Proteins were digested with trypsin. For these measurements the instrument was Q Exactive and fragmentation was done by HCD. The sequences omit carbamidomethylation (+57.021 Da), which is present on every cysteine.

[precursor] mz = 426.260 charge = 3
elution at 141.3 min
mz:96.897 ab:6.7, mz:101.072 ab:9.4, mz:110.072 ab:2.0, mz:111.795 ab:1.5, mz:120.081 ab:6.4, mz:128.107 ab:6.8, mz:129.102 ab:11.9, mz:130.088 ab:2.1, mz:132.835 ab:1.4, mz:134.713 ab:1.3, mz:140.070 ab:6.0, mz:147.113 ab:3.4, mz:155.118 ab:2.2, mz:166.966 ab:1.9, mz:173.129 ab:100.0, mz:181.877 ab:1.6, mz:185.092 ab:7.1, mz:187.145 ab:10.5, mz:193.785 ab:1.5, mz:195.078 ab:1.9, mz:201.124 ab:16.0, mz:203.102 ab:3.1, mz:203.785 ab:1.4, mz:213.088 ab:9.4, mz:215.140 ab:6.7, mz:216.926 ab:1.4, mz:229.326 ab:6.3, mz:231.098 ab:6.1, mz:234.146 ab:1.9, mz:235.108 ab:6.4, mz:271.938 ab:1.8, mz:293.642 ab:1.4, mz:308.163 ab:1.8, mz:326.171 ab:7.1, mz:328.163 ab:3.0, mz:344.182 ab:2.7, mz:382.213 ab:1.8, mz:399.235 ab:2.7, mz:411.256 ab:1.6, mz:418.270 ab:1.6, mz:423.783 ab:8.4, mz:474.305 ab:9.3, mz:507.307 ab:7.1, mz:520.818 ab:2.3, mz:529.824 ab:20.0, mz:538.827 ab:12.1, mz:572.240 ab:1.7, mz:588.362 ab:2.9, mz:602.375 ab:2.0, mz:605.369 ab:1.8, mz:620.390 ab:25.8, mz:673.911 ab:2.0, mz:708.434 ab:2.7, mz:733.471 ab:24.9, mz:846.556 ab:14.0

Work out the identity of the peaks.
147.11 y1 +K, 507.31 y4 +RFG, 620.39 y5 +L, 733.47 y6 +L, 846.56 y7 +L, 423.78 y7^2, 474.31 y8^2 +T, 538.83 y9^2 +E, 588.36 y10^2 +V, 201.12 b2 +TV, 129.10 y1-H2O, 130.09 y1-NH3, 529.82 y9-H2O^2, 173.13 a2, 187.15 TL-CO internal, 203.10 ET-CO internal, 213.09 ET-H2O internal, 215.14 TL internal, 231.10 ET internal, 326.17 ETL-H2O internal, 344.18 ETL internal, 120.08 immonium F

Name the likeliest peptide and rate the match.
TVETLLLRFGK
Conf.: 0.99

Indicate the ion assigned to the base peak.
m/z 173.129 represents a2, namely the first 2 residues (TV), charge 1+, minus CO.

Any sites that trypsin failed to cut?
Yes, 1; the enzyme did not cut after R8.

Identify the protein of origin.
Complex I assembly factor ACAD9, mitochondrial (Acad9, Q8JZN5), residues 515 to 525.